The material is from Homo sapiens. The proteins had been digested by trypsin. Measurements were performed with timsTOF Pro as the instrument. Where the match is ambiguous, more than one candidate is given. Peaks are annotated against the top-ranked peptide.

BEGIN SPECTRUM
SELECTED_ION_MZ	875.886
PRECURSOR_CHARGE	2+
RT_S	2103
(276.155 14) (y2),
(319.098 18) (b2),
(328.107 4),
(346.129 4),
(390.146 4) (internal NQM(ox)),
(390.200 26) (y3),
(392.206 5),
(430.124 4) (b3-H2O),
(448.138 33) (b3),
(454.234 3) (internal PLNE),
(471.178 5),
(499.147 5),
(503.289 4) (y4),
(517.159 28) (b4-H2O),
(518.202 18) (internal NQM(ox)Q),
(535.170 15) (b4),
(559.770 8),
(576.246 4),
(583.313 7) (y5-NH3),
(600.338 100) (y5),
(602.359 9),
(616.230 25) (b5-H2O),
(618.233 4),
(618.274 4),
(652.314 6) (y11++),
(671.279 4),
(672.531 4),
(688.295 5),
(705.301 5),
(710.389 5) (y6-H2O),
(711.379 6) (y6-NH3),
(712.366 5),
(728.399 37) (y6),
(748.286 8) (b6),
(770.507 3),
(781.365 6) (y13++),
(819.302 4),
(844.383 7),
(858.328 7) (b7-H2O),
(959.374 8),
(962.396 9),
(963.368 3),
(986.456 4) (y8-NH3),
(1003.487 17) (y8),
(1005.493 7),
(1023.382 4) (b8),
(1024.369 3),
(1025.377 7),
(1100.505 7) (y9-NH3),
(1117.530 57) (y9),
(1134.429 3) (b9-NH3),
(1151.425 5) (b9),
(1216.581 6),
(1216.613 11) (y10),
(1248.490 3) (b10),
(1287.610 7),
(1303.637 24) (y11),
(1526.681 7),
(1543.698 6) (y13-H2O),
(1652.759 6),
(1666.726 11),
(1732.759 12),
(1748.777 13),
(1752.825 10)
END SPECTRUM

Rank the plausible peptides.
(ac)-M(ox)EESVNQM(ox)QPLNEK
ID confidence: firm, 99%
Competing matches: none

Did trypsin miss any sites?
Missed sites: 0.

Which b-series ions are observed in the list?
b2, b3, b4, b6, b8, b9 and b10.

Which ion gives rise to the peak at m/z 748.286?
That peak, m/z 748.286, is b6: the first 6 residues (MEESVN), charge 1+.

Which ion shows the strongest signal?
m/z 600.338 is labelled y5, which refers to the last 5 residues (PLNEK), charge 1+.